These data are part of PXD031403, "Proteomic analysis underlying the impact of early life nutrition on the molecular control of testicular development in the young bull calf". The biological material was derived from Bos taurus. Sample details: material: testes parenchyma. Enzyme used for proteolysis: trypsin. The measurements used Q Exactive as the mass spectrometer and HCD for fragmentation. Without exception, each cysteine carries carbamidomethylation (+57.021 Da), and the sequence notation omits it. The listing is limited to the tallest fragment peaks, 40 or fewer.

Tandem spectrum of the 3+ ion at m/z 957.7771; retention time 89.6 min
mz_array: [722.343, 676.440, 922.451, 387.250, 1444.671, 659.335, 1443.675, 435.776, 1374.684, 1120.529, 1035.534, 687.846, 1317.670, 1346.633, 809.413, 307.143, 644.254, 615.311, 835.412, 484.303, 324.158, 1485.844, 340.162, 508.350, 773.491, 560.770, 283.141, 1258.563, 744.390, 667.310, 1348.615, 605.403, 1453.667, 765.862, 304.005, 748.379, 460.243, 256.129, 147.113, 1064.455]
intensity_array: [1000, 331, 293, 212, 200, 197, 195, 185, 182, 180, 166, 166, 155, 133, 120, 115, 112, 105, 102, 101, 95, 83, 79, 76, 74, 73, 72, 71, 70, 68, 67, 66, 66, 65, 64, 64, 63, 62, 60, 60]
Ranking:
1) MSENSYSLDDLEIGPGQLSSSALNSEK (90%)
Modified residues: none | Molecular formula: C119H191N31O49S | Theoretical neutral mass: 2870.3128 Da | Precursor mass error: -1.1 ppm | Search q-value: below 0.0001 | Protein: LIM domain and actin binding 1 (LIMA1, A0A3Q1MSV9) | Observed mass: 2870.309 Da | Order not shown by the fragments: M1-E12, P15-Q17, S21-E26
Peak annotations: 147.113 = y1, 748.379 = y7, 835.412 = y8, 922.451 = y9, 1035.534 = y10, 1317.670 = y13, 659.335 = y13++, 1374.684 = y14, 687.846 = y14++, 744.390 = y15++, 283.141 = internal PGQ, 340.162 = internal GPGQ